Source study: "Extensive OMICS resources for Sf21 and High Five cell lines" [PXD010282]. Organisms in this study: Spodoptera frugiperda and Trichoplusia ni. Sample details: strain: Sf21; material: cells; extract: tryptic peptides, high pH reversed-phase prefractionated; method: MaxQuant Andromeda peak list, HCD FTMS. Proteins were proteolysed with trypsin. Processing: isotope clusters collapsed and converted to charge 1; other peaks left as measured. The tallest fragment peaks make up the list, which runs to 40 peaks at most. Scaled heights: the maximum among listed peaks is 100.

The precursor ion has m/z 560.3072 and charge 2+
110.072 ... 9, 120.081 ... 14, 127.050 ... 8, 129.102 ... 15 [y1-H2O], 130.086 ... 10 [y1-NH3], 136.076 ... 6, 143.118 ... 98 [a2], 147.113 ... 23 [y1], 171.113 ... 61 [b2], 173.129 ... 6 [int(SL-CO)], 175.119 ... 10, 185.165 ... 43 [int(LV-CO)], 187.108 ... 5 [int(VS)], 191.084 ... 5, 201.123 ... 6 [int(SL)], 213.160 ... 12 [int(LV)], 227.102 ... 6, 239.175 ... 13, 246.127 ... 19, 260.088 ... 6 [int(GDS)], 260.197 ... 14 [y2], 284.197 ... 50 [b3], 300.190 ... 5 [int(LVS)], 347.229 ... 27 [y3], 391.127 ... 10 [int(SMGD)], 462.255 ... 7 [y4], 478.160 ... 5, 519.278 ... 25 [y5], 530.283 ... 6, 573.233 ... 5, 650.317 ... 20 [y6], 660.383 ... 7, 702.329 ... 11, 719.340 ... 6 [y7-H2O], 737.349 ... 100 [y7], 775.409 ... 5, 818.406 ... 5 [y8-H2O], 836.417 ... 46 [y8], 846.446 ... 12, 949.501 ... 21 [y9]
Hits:
- GILVSMGDSLK | very strong, 99%
Elemental formula: C48H86N12O16S | Mass error: -0.6 ppm | Cleavages seen: 9 of 10 | From protein: KIF-binding protein (LOC118265266, A0A9R0CYR9) | Protein's organism: Spodoptera frugiperda